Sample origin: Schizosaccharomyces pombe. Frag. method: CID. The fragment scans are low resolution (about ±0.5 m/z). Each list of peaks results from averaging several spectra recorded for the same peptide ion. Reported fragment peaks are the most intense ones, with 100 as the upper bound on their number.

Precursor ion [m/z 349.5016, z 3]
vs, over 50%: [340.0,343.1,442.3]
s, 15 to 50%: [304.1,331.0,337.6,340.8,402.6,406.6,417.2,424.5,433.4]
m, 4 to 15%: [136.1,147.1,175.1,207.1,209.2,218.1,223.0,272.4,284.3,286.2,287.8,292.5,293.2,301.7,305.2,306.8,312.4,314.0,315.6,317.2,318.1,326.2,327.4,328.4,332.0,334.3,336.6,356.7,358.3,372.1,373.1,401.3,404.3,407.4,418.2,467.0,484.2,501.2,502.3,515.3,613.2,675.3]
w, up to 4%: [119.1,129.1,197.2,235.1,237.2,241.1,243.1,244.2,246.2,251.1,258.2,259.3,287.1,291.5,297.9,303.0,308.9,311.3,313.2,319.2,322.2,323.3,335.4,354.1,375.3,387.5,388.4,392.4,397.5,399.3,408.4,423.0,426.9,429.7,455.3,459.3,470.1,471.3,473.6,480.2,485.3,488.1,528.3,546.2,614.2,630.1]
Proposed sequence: YAHEELER - near certain
PTMs: none; Calculated mass: 1045.4829 Da; Bond coverage: 7 of 7; From protein: Pre-mRNA-splicing factor sap61 (sap61, O59706)
Identified fragments: {"y7(2+)": 442.3, "y2": 304.1, "y3": 417.2, "y6(2+)": 406.6, "b3 or b6(2+)": 372.1, "y1": 175.1, "imm(Y)": 136.1, "b4": 501.2, "y3(2+)": 209.2, "y5": 675.3, "a2": 207.1, "y3 13C": 418.2, "b2": 235.1}